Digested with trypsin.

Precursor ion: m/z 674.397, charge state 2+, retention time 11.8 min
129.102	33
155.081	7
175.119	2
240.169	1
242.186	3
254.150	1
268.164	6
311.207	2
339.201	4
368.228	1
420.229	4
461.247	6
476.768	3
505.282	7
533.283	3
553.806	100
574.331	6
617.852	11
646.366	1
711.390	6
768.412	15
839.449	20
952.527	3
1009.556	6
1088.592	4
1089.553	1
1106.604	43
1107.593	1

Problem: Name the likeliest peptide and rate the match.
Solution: IKPGIAGHLSQAR
Assignment confidence: 0.99

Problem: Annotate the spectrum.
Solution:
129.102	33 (?)
155.081	7 (int(PG))
175.119	2 (y1+)
240.169	1 (?)
242.186	3 (b2+)
254.150	1 (?)
268.164	6 (int(PGI))
311.207	2 (?)
339.201	4 (int(PGIA))
368.228	1 (?)
420.229	4 (y8++)
461.247	6 (y4+)
476.768	3 (y9++)
505.282	7 (y10++)
533.283	3 (int(PGIAGH))
553.806	100 (y11++)
574.331	6 (y5+)
617.852	11 (y12++)
646.366	1 (?)
711.390	6 (y6+)
768.412	15 (y7+)
839.449	20 (y8+)
952.527	3 (y9+)
1009.556	6 (y10+)
1088.592	4 (y11-H2O+)
1089.553	1 (?)
1106.604	43 (y11+)
1107.593	1 (?)